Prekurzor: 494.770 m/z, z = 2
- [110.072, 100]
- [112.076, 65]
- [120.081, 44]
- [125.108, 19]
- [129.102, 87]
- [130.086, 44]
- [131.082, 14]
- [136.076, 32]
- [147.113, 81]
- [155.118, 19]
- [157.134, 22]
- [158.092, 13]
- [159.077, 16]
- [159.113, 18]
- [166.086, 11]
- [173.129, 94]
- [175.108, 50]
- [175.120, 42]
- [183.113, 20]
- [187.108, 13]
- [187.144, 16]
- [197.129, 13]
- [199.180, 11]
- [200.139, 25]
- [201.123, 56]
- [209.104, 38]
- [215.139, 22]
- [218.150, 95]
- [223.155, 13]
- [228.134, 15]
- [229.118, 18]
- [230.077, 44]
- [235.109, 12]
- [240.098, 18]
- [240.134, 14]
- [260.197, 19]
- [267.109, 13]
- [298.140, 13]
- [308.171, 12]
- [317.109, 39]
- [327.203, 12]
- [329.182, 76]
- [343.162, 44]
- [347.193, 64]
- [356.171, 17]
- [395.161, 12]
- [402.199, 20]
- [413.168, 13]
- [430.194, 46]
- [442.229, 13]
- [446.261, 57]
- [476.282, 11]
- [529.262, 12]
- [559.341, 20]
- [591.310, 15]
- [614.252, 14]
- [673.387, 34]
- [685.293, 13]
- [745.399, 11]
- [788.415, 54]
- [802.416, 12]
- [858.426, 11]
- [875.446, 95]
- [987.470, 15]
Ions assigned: y1 +K 147.113, y2 +A 218.150, y3 +E 347.193, y4 +V 446.261, y5 +L 559.341, y6 +N 673.387, y7 +D 788.415, y8 +S 875.446, b2 +LS 201.123, b4 +DN 430.194, y1-H2O 129.102, y1-NH3 130.086, y2-H2O 200.139, y3-H2O 329.182, y8-NH3 858.426, b2-H2O 183.113, b3-H2O 298.140, b4-NH3 413.168, a2 173.129, a4 402.199, internal NL 228.134, internal VE 229.118, internal DN 230.077, internal SDN 317.109, internal NLV 327.203, internal DNL 343.162, internal DNLV 442.229
Peptide call: LSDNLVEAK
Confidence: almost certain
Monoisotopic mass: 987.5237 Da | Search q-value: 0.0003 | Observed mass: 987.525 Da | Residues whose order the peaks leave open: none

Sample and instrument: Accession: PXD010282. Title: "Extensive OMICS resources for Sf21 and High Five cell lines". The study's record names Spodoptera frugiperda and Trichoplusia ni. Sample details: strain: Sf21; material: cells; extract: tryptic peptides, high pH reversed-phase prefractionated; method: MaxQuant Andromeda peak list, HCD FTMS. Protein cleavage by trypsin. The software merged each recognised isotope cluster into one peak at charge 1.